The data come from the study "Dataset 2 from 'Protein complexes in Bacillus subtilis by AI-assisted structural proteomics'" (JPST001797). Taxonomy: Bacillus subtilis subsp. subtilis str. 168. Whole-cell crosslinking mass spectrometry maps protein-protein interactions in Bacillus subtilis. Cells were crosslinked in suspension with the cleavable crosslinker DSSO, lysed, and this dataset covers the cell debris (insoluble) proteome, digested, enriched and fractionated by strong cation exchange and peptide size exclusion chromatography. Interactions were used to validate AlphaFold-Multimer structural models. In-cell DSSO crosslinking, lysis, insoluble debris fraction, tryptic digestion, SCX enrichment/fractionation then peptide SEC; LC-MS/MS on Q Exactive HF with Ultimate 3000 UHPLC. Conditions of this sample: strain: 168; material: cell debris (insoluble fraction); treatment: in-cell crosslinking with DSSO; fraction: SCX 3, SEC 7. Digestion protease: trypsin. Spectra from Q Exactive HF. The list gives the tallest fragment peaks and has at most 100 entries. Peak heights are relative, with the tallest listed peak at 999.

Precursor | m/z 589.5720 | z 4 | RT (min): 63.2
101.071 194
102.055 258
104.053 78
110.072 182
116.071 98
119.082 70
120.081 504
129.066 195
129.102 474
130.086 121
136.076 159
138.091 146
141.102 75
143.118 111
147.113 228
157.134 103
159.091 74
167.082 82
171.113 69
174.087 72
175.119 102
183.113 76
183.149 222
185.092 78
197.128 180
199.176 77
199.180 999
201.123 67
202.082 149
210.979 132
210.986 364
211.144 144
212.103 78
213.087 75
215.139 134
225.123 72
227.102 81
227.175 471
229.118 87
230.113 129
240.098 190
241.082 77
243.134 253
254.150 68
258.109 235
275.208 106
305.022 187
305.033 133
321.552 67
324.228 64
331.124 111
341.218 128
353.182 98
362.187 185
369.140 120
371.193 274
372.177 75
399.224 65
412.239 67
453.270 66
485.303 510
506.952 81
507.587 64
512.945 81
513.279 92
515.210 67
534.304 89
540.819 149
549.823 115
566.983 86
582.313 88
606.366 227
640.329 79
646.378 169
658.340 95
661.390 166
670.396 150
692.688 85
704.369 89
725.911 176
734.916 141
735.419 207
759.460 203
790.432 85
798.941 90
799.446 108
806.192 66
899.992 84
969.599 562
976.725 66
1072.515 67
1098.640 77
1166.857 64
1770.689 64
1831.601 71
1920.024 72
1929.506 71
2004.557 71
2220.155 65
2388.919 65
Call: LINSETTQEQLEPIIEEIKK [confident, 99%]
Chemical formula: C103H175N25O37; Monoisotopic mass: 2354.2581 Da; Backbone bonds with an ion: 14 of 19; From protein: Heptaprenyl diphosphate synthase component 2 (hepT, P31114); Protein positions: 283-302; Species: Bacillus subtilis; Precursor neutral mass: 2354.259 Da
Labelled peaks: y1 +K (147.11) | y2 +K (275.21) | y5 +EEI (646.38) | y6 +I (759.46) | y8 +PI (969.60) | y8++ (485.30) | y9 +E (1098.64) | y9++ (549.82) | y10++ +L (606.37) | y11++ +Q (670.40) | y12++ +E (734.92) | y13++ +Q (798.94) | y15++ +TT (899.99) | b2 +LI (227.18) | b3 +N (341.22) | b6 +SET (658.34) | y1-H2O (129.10) | y1-NH3 (130.09) | y9-H2O++ (540.82) | y11-H2O++ (661.39) | y12-H2O++ (725.91) | y13-NH3++ (790.43) | b6-H2O (640.33) | a2 (199.18) | internal PII (324.23) | internal NSE (331.12) | internal EQL-H2O (353.18) | internal EQL (371.19) | internal IEE (372.18) | internal LEPI (453.27) | internal PIIEE (582.31) | imm. Q (101.07) | imm. E (102.06) | y12++ 13C (735.42) | y13++ 13C (799.45)